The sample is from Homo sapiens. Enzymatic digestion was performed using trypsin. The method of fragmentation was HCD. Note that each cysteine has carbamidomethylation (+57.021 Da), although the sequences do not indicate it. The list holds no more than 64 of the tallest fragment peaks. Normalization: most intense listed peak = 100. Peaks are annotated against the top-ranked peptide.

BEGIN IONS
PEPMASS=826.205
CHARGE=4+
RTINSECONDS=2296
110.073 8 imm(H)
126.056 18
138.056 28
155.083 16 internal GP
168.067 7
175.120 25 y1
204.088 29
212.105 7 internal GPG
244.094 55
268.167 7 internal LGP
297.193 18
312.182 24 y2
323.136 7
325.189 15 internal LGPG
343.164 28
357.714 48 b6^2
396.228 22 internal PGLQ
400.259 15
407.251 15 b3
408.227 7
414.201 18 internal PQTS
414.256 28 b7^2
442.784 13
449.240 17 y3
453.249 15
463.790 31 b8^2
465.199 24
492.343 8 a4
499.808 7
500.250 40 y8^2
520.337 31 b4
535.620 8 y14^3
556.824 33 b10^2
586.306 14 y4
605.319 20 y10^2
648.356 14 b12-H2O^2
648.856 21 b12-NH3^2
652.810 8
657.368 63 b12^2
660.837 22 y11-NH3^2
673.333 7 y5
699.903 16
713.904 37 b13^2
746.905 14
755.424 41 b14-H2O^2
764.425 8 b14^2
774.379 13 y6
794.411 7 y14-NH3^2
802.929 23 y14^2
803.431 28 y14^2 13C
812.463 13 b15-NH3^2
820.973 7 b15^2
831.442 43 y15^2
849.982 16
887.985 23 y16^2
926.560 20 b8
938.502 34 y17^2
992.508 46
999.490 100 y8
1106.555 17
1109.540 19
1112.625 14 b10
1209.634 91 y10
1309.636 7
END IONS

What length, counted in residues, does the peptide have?
Its length is 30 residues.

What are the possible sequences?
RHLLHGLVADSNLTLGPGLQPLPQTSHHHR
Confidence: 0.99